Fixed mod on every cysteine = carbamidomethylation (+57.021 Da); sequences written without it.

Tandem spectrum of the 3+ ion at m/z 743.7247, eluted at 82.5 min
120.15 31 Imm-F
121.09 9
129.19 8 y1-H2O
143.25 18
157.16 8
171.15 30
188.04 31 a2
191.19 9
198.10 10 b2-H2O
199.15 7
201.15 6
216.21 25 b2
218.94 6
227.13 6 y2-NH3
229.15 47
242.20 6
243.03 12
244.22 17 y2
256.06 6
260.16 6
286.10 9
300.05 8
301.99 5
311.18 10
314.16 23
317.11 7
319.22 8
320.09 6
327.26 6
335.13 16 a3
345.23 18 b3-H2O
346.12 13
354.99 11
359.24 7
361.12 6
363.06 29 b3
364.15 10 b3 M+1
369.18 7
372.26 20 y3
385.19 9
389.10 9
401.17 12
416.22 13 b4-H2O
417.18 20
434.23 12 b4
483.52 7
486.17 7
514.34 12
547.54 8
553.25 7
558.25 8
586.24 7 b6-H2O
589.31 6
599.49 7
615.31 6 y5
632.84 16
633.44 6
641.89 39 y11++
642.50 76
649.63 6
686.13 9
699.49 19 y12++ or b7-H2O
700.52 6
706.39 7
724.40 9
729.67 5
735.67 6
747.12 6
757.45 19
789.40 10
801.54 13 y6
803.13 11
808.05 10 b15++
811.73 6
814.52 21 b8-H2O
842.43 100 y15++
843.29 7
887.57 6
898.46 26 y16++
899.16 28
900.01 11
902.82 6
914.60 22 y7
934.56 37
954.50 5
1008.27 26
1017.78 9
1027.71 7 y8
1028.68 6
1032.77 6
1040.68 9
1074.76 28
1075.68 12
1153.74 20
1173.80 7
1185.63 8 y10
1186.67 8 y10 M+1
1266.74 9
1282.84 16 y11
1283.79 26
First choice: NTFALGLDDPGTILWQDKPK, probability 99%
PTMs: none
Calculated monoisotopic mass: 2228.1477 Da
Precursor error: +2.0 ppm
Intensity explained: 39%
Order taken from the database: N1-T2, G6-D9, G11-T12, Q16-D17, P19-K20

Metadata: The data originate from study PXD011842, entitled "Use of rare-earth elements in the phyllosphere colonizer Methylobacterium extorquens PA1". In terms of species, the sample is from Methylorubrum extorquens PA1. Recorded for this sample: strain: PA1; material: bacterial cells. The proteins underwent trypsin digestion. For these measurements the instrument was Orbitrap Fusion and fragmentation was done by HCD. Low-resolution MS/MS; allow 0.5 m/z on fragment masses.